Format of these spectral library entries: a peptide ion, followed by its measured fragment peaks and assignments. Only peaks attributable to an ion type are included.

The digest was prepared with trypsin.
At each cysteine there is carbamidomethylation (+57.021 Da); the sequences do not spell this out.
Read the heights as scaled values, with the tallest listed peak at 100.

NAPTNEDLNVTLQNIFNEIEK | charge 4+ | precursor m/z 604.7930
86.094: 15 Imm-L/I
87.054: 4 a1
276.150: 6 y2
313.146: 5 int. PTN
389.238: 6 y3
504.238: 3 int. IFNE
518.273: 4 y4
557.213: 24 int. PTNED
632.315: 26 y5
725.260: 3 b7-NH3
742.291: 14 b7
762.346: 3 y6-NH3
779.379: 100 y6
838.347: 3 b8-NH3
855.391: 3 b8
892.487: 5 y7
952.408: 3 b9-NH3
969.421: 7 b9
1006.502: 16 y8
1117.562: 4 y9-NH3
1134.577: 7 y9
1151.508: 4 b11-H2O
1247.648: 3 y10
1348.714: 3 y11
Certainty: 0.99

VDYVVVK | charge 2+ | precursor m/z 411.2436
130.088: 45 y1-NH3
246.183: 100 y2
345.248: 15 y3
378.162: 60 b3
444.314: 17 y4
722.407: 25 y6
Certainty: 0.98

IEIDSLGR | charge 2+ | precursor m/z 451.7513
102.057: 10 Imm-E
175.121: 27 y1
203.066: 10 int. DS
215.112: 19 y2-NH3
215.139: 71 a2
229.118: 15 int. ID
232.145: 11 y2
243.136: 52 b2
316.152: 14 int. IDS
345.223: 9 y3
373.170: 5 int. DSLG
415.229: 6 y4-NH3
432.253: 100 y4
529.281: 6 y5-H2O
547.294: 39 y5
643.350: 6 y6-NH3
660.364: 93 y6
771.392: 13 y7-H2O
772.376: 2 y7-NH3
789.407: 16 y7
Certainty: 0.99